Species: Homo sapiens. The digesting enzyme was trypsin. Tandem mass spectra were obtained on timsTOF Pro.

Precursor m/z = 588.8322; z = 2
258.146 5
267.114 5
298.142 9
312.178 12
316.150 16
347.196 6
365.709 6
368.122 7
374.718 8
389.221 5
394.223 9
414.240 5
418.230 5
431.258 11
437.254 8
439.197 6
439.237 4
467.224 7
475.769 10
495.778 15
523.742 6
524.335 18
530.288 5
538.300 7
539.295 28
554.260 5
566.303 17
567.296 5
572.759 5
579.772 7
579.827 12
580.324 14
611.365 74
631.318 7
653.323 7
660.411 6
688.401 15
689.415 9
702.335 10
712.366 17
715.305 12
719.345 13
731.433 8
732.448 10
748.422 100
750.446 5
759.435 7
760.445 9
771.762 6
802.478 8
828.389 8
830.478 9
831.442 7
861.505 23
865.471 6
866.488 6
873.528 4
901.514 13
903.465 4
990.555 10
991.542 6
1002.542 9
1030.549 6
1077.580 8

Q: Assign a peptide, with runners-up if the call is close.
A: VSEIHSLVHR
Reliability: very high, 99%

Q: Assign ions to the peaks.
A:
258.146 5 ?
267.114 5 ?
298.142 9 b3-H2O+
312.178 12 y2+
316.150 16 b3+
347.196 6 ?
365.709 6 y6-H2O++
368.122 7 ?
374.718 8 y6++
389.221 5 ?
394.223 9 y3-NH3+
414.240 5 ?
418.230 5 ?
431.258 11 y7++
437.254 8 internal HSLV
439.197 6 ?
439.237 4 ?
467.224 7 internal SEIH
475.769 10 ?
495.778 15 y8++
523.742 6 ?
524.335 18 y4+
530.288 5 y9-H2O++
538.300 7 a5+
539.295 28 y9++
554.260 5 ?
566.303 17 b5+
567.296 5 ?
572.759 5 ?
579.772 7 ?
579.827 12 p-H2O++
580.324 14 p-NH3++
611.365 74 y5+
631.318 7 ?
653.323 7 b6+
660.411 6 ?
688.401 15 ?
689.415 9 ?
702.335 10 ?
712.366 17 ?
715.305 12 ?
719.345 13 ?
731.433 8 ?
732.448 10 ?
748.422 100 y6+
750.446 5 ?
759.435 7 ?
760.445 9 ?
771.762 6 ?
802.478 8 ?
828.389 8 ?
830.478 9 ?
831.442 7 ?
861.505 23 y7+
865.471 6 b8+
866.488 6 ?
873.528 4 ?
901.514 13 ?
903.465 4 ?
990.555 10 y8+
991.542 6 ?
1002.542 9 b9+
1030.549 6 ?
1077.580 8 y9+

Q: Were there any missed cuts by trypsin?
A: No missed cleavages.

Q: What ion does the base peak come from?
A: You are looking at y6+ at m/z 748.422, which corresponds to the last 6 residues (HSLVHR), charge 1+.

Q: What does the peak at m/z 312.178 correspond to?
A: The signal at m/z 312.178 is annotated y2+: the last 2 residues (HR), charge 1+.